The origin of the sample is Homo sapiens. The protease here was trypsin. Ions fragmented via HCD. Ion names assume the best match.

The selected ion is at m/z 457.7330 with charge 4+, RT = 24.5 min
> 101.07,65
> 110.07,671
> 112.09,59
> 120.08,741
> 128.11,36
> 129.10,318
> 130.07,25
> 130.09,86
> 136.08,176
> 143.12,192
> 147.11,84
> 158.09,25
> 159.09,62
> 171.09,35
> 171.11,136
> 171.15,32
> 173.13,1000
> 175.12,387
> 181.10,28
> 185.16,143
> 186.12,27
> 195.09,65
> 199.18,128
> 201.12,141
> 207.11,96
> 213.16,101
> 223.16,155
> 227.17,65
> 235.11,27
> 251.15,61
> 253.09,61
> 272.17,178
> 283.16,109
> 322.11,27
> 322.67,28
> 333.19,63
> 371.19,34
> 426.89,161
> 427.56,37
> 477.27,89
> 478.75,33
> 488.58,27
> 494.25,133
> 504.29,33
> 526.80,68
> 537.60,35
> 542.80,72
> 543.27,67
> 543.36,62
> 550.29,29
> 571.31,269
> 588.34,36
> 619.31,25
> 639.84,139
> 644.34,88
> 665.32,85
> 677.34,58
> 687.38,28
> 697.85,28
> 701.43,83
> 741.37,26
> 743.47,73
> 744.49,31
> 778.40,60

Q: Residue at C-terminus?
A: Arginine, i.e. R.

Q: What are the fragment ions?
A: y1 +R (175.12) | y4++ +SFR (283.16) | y7++ +YVE (478.75) | y8++ +K (542.80) | y9++ +G (571.31) | y10++ +H (639.84) | y10+++ (426.89) | y12+++ +SD (494.25) | y13+++ +F (543.27) | b2 +SL (201.12) | y1-NH3 (158.09) | y5-NH3 (677.34) | a2 (173.13) | internal GK (186.12) | internal HG (195.09) | internal FS-CO (207.11) | internal FS (235.11) | internal DH (253.09) | H immonium (110.07) | R-NH3 immonium (112.09) | F immonium (120.08) | Y immonium (136.08)

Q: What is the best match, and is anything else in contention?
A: SLFSDHGKYVESFRR
Match confidence: almost certain

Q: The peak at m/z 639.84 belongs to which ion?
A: m/z: 639.84 | Ion: y10++ | Description: the last 10 residues (HGKYVESFRR), charge 2+

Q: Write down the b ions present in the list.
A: b2.

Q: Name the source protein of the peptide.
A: Histamine N-methyltransferase (HNMT, P50135), residues 7 to 21.

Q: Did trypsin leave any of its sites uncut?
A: After K8 and R14; 2 in total.